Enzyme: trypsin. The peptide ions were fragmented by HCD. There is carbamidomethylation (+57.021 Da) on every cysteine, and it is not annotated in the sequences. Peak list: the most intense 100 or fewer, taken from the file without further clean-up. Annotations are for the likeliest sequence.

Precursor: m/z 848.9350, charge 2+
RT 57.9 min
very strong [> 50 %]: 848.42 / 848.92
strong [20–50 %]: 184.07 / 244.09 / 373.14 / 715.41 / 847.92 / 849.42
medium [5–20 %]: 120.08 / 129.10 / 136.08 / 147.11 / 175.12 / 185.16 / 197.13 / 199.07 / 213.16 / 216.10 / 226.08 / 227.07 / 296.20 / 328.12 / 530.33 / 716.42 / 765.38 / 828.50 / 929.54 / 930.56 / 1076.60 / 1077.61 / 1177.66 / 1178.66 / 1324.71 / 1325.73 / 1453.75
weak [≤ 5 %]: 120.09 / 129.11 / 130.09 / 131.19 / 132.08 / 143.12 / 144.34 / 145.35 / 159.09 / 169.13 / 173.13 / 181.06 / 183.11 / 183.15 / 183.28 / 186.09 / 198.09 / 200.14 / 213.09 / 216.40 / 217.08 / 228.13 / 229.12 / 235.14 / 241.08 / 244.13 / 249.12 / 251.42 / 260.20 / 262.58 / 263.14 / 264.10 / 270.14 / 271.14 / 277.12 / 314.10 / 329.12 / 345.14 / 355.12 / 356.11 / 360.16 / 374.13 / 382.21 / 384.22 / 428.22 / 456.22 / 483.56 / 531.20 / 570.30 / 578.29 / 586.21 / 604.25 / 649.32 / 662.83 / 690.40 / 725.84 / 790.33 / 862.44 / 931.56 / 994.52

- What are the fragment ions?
  147.11 = y1 +K; 260.20 = y2 +I; 530.33 = y5 +GNV; 715.41 = y7 +GQ; 828.50 = y8 +L; 929.54 = y9 +T; 1076.60 = y10 +F; 1177.66 = y11 +T; 1324.71 = y12 +F; 1453.75 = y13 +E; 244.09 = b2 +NE; 373.14 = b3 +E; 129.10 = y1-H2O; 130.09 = y1-NH3; 226.08 = b2-H2O; 227.07 = b2-NH3; 355.12 = b3-H2O; 356.11 = b3-NH3; 216.10 = a2; 345.14 = a3; 185.16 = int VI-CO; 186.09 = int GQ; 213.16 = int VI; 249.12 = int FT; 271.14 = int GNV; 277.12 = int EF; 120.08 = F immonium; 716.42 = y7 13C; 930.56 = y9 13C; 931.56 = y9 13C2; 1077.61 = y10 13C; 1178.66 = y11 13C

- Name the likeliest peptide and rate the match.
  NEEFTFTLGQGNVIK
Match confidence: 0.99

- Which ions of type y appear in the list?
  y1, y2, y5, y7, y8, y9, y10, y11, y12 and y13.

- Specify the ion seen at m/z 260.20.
  mz=260.20; ion=y2; description=the last 2 residues (IK), charge 1+

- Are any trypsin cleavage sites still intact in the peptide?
  Zero missed sites.

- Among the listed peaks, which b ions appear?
  b2 and b3.